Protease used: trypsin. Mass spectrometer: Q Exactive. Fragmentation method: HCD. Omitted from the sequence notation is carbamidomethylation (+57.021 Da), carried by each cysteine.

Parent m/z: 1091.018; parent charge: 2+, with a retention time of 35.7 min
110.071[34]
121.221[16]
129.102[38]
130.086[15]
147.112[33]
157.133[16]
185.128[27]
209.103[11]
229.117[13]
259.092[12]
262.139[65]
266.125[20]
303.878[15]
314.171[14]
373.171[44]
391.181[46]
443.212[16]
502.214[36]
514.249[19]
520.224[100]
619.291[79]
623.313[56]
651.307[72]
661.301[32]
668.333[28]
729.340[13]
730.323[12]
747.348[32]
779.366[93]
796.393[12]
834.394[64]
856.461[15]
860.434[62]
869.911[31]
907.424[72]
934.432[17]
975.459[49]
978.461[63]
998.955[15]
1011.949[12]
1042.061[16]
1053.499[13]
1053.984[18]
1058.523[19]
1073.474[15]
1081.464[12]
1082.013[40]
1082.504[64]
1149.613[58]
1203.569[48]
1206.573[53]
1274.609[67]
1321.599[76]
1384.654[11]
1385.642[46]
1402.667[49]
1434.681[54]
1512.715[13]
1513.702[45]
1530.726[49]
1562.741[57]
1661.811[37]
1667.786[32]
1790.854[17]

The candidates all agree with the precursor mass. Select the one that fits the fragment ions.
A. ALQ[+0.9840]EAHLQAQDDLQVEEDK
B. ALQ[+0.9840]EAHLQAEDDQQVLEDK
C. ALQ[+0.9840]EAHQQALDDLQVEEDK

Which one? C, ALQ[+0.9840]EAHQQALDDLQVEEDK. Compare the matched b and y ions: 26 for A, 15 for B and 32 for C.

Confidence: high, 99%
Matched peaks:
110.071	imm(H)
129.102	y1-H2O
130.086	y1-NH3
147.112	y1
157.133	a2
185.128	b2
209.103	int AH
229.117	int LD
259.092	int Q[+0.9840]E
262.139	y2
266.125	int HQ
314.171	b3
373.171	y3-H2O
391.181	y3
443.212	b4
502.214	y4-H2O
514.249	b5
520.224	y4
619.291	y5
623.313	a6
651.307	b6
661.301	b12++
729.340	y6-H2O
730.323	y6-NH3
747.348	y6
779.366	b7
834.394	y14++
860.434	y7
869.911	y15++
907.424	b8
934.432	y16++
975.459	y8
978.461	b9
998.955	y17++
1082.013	precursor-H2O++
1082.504	precursor-NH3++
1203.569	y10
1206.573	b11
1274.609	y11
1321.599	b12
1384.654	y12-H2O
1385.642	y12-NH3
1402.667	y12
1434.681	b13
1512.715	y13-H2O
1513.702	y13-NH3
1530.726	y13
1562.741	b14
1661.811	b15
1667.786	y14
1790.854	b16